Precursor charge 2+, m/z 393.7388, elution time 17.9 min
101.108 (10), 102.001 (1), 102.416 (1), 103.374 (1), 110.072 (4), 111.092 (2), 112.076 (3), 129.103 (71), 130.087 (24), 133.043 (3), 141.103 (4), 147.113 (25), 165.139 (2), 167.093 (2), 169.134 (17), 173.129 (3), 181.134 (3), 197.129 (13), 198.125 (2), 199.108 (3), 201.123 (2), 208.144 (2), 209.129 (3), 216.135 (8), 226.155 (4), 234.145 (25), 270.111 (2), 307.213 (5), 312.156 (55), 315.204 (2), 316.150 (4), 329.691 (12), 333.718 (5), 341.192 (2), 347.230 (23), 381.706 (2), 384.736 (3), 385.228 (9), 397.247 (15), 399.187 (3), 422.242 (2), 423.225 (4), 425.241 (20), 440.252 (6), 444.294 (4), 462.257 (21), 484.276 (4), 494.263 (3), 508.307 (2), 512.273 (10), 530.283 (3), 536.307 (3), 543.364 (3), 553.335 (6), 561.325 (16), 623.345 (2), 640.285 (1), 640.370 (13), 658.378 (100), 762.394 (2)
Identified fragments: 147.113 is y1 +K | 234.145 is y2 +S | 347.230 is y3 +L | 462.257 is y4 +D | 561.325 is y5 +V | 658.378 is y6 +P | 329.691 is y6++ | 226.155 is b2 +KP | 440.252 is b4 +VD | 553.335 is b5 +L | 640.370 is b6 +S | 129.103 is y1-H2O | 130.087 is y1-NH3 | 216.135 is y2-H2O | 208.144 is b2-H2O | 209.129 is b2-NH3 | 307.213 is b3-H2O | 422.242 is b4-H2O | 423.225 is b4-NH3 | 536.307 is b5-NH3 | 623.345 is b6-NH3 | 101.108 is a1 | 384.736 is precursor-H2O++ | 385.228 is precursor-NH3++ | 169.134 is internal PV-CO | 173.129 is internal LS-CO | 197.129 is internal PV | 201.123 is internal LS | 312.156 is internal PVD | 316.150 is internal DLS | 425.241 is internal PVDL | 512.273 is internal PVDLS
Sequence: KPVDLSK (confident)
Cleavages seen: 6 of 6 | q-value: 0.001 | Source protein: Microtubule-associated protein tau (MAPT, P10636) | Residues: 628-634 | Species: Homo sapiens | Residues whose order the peaks leave open: none

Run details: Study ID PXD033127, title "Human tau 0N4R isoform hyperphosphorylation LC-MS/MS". The sample derives from Homo sapiens. Experimental condition: material: recombinant tau 0N4R protein; genotype: wild type tau; treatment: PKA then GSK-3beta phosphorylation. The digestion used trypsin. The experiment used Q Exactive as its mass spectrometer.